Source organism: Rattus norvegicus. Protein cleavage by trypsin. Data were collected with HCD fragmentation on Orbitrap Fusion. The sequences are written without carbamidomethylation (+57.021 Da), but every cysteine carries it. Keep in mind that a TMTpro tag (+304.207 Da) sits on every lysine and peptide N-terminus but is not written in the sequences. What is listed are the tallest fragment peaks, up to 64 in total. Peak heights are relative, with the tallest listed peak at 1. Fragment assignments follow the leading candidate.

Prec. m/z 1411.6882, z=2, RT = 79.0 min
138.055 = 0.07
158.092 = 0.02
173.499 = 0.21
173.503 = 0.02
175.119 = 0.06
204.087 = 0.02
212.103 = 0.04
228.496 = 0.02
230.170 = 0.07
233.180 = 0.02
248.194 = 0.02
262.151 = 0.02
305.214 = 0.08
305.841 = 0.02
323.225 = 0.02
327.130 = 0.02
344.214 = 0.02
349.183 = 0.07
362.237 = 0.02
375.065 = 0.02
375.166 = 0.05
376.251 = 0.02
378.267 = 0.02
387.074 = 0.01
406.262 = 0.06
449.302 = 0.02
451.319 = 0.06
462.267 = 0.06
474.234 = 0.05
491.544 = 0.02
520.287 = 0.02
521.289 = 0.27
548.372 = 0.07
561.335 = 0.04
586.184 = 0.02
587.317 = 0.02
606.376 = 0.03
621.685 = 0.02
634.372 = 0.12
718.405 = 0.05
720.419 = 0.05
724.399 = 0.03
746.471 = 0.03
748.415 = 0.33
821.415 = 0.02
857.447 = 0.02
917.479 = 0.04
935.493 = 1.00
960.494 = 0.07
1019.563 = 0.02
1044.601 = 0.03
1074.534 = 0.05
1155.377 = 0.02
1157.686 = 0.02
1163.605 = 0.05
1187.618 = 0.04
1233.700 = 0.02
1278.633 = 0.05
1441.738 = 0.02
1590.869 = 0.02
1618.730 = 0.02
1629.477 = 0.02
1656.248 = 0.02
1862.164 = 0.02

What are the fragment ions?
y(1)+ at 175.119, y(2)+ at 262.151, y(3)+ at 349.183, y(4)+ at 462.267, y(5)+ at 561.335, y(6)+ at 724.399, y(8)+ at 935.493, y(10)+ at 1163.605, y(11)+ at 1278.633, b(1)+ at 406.262, b(2)+ at 521.289, b(3)+ at 634.372, b(4)+ at 748.415, b(6)+ at 960.494, b(7)+ at 1074.534, b(8)+ at 1187.618, y(1)-NH3+ at 158.092, y(7)-NH3+ at 821.415, y(8)-H2O+ at 917.479, y(15)-NH3+ at 1618.730, a(1)+ at 378.267, a(3)+ at 606.376, a(4)+ at 720.419, internal NP at 212.103, internal NPD at 327.130, internal PNY at 375.166, internal PNYV at 474.234, internal PNYVL at 587.317, tag ion at 305.214

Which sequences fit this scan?
TDLNPDNLQGGDDLDPNYVLSSR
Estimated probability: 99%
Other candidates: none in contention

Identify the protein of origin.
Creatine kinase B-type (Ckb, P07335), residues 108 to 130.

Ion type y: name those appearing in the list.
y1, y2, y3, y4, y5, y6, y8, y10 and y11.